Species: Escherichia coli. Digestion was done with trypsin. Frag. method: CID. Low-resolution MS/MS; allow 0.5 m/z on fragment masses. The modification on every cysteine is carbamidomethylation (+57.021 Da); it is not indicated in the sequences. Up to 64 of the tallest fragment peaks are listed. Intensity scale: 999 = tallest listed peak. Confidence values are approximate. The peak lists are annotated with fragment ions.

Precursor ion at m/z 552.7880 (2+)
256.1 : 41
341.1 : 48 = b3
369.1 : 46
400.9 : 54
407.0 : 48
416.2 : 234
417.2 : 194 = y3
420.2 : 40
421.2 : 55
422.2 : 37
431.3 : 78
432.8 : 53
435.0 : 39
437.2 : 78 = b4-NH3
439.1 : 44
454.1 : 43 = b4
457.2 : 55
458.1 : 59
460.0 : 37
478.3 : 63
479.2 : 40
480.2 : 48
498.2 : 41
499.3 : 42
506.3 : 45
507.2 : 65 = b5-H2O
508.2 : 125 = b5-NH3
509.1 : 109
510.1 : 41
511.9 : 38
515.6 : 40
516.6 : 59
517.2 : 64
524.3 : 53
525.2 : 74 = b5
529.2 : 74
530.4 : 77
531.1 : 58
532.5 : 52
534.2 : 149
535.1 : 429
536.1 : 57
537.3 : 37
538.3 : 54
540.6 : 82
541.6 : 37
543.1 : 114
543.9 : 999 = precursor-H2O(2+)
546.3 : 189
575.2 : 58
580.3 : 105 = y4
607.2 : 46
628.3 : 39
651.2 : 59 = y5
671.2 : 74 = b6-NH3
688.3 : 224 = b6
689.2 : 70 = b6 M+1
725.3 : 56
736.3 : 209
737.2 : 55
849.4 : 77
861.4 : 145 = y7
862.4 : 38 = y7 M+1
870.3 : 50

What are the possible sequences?
1. QDPLAYLER [confident]

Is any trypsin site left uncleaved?
No site was missed.

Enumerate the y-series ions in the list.
y3, y4, y5 and y7.